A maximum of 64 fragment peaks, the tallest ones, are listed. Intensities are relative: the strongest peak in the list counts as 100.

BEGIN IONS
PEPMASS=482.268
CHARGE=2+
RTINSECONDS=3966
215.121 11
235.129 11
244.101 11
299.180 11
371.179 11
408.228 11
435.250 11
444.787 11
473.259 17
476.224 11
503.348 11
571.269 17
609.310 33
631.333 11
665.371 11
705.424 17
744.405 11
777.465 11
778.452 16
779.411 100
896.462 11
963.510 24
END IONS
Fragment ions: y3 408.228, y5 609.310, y7 779.411, precursor-H2O++ 473.259
Interpretation: AIGLSNFNK
Estimated confidence: 0.90
Modifications: none | Molecular formula: C43H70N12O13 | Calculated mass: 962.5185 Da | Explained intensity: 41% | Bonds covered: 3 of 8 | Neutral mass: 962.521 Da

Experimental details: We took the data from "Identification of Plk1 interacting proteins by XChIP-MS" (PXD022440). Source species: Xenopus laevis. Protease for the digest: trypsin. Which instrument? TripleTOF 4600.